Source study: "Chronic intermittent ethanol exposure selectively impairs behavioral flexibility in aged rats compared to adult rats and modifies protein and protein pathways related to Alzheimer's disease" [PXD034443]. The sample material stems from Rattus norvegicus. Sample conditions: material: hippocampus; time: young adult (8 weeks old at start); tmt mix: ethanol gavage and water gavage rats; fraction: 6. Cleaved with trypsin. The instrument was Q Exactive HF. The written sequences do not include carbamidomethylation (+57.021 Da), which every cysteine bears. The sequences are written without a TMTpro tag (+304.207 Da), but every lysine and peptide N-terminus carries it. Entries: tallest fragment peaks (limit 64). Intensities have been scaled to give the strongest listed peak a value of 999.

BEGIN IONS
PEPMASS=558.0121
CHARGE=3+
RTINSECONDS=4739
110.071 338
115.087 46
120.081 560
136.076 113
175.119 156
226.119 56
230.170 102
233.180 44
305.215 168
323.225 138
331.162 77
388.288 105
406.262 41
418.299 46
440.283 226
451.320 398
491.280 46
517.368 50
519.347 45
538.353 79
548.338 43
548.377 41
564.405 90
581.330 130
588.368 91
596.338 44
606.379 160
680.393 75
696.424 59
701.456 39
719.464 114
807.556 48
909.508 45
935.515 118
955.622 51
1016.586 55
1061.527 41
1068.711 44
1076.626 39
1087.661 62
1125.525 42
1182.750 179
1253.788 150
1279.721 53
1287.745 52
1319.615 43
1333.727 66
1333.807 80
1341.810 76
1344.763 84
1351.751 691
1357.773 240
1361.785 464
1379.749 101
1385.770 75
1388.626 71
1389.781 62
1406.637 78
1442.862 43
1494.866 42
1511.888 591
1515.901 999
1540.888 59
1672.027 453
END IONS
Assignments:
120.08	F immonium
1672.03	prec
1182.75	b5
305.22	cleaved tag
175.12	y1
1253.79	b6
935.52	y8
955.62	b3
1068.71	b4
Hits:
#1 KAFLNAIMR, 90%
PTMs: only the fixed ones
Error: -0.4 ppm
Matched intensity: 21%
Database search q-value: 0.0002